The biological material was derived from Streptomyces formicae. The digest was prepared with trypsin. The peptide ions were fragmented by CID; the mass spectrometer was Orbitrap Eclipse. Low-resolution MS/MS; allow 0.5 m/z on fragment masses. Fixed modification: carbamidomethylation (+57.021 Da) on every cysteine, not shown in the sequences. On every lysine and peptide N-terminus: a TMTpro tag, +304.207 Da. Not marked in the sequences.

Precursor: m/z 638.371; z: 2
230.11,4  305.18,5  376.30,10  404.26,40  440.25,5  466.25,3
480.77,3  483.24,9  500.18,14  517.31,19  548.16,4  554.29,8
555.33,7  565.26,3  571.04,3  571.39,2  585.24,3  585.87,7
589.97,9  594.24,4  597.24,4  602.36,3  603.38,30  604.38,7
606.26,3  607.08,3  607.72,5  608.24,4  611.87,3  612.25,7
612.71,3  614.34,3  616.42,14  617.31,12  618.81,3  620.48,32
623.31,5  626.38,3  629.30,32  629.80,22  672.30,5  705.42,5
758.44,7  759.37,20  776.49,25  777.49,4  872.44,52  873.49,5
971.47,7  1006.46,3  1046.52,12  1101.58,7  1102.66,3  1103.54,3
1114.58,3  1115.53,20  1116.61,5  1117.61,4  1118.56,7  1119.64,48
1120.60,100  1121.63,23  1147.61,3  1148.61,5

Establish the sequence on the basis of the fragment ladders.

Precursor: m/z 638.371; charge: 2+; neutral mass: 1274.727 Da.

The y series goes from the C-terminus, and its starting value is water plus a proton (19.018):
y 500.18: +481.16 = a gap, not read here
y 571.39: +71.21 = A
y 672.30: +100.91 = T
y 759.37: +87.07 = S
y 872.44: +113.07 = L/I
Gap from the last y ion to MH+: 403.29 = V with the terminal +304.21

Starting from a proton (1.007), the b series reads from the N-terminus:
b1 404.26: +403.25 = V with the terminal +304.21
b2 517.31: +113.05 = L/I
b3 604.38: +87.07 = S
b4 705.42: +101.04 = T
b5 776.49: +71.07 = A
b6 873.49: +97.00 = P
b 1101.58: +228.09 = maybe D + L/I, or E + V, or M + P, or N + N; order not shown
The whole peptide (MH+ - H2O) lies 156.14 above the last b ion, matching R

What the steps support is VLSTAP[228.09 Da]R; they leave the rest open. Any L could be I.

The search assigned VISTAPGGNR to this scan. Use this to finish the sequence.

GGN weighs 228.086, for the gap of 228.09.
Calculated mass 1274.727 Da; observed 1274.727 Da.

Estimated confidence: very high
Peak annotations:
376.30 → a1
404.26 → b1
483.24 → y5-NH3
500.18 → y5
517.31 → b2
554.29 → y6-NH3
571.39 → y6
604.38 → b3
629.30 → precursor-H2O^2
672.30 → y7
705.42 → b4
758.44 → b5-H2O
759.37 → y8
776.49 → b5
777.49 → b5 iso1
872.44 → y9
873.49 → b6
1101.58 → b9
1102.66 → b9 iso1